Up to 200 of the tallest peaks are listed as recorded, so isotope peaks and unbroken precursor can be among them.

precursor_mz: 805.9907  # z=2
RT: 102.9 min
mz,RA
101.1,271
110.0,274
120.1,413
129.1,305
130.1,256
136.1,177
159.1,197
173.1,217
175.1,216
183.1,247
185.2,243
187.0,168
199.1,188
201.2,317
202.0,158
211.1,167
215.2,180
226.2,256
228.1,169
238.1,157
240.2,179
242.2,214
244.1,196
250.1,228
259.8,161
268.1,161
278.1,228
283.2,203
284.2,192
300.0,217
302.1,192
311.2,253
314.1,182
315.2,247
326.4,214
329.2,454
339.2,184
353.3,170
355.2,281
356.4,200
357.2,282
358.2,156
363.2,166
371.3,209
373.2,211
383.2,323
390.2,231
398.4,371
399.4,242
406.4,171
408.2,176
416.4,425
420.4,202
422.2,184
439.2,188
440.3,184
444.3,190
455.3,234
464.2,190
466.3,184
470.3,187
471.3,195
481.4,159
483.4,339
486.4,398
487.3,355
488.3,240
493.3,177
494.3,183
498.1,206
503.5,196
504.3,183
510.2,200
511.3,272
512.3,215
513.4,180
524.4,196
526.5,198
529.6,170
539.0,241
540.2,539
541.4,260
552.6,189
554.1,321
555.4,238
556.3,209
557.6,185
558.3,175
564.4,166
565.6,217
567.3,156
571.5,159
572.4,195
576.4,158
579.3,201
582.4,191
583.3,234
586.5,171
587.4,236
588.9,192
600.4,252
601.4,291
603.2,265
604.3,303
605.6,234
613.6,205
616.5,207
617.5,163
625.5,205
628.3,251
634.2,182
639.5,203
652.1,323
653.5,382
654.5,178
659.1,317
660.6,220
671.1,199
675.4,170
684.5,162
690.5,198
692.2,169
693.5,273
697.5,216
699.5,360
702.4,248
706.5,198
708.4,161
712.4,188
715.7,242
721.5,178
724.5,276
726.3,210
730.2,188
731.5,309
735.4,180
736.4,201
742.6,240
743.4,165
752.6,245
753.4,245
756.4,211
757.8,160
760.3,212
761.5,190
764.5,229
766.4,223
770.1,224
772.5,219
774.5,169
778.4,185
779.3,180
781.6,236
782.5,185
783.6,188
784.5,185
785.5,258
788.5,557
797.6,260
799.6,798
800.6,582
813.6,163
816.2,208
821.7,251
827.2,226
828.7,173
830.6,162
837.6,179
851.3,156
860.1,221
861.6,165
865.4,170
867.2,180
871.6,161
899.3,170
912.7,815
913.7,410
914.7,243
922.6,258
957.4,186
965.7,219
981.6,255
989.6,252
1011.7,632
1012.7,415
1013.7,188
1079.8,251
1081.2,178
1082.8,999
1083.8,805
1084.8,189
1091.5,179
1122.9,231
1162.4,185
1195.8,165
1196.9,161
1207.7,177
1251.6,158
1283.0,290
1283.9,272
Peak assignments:
129.1: y1-H2O
173.1: a2
183.1: b2-H2O
201.2: b2
311.2: b3-H2O
329.2: b3
373.2: y3
398.4: b4-H2O
416.4: b4
486.4: y4
511.3: b5-H2O
572.4: a6
582.4: b6-H2O
600.4: b6
601.4: y5
699.5: b7
702.4: y6
799.6: y7
912.7: y8
913.7: y8 M+1
1011.7: y9
1012.7: y9 M+1
1082.8: y10
1083.8: y10 M+1
1195.8: y11
1283.0: y12
1283.9: y12 M+1
Proposed sequence: SLQSLAVLPTDLLLK 0.99
Modified residues: none; Calculated mass: 1609.9655 Da; Precursor mass error: +0.9 ppm; Intensity explained: 22%; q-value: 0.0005; Protein's organism: Toxoplasma gondii; Observed mass: 1609.967 Da; Order taken from the database: S1-L2, L13-K15

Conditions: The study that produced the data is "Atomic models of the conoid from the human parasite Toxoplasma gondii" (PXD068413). Material from Toxoplasma gondii was analysed. Protease: trypsin. Mass spectrometer used: Orbitrap Eclipse. Fragment tolerance: 0.5 m/z.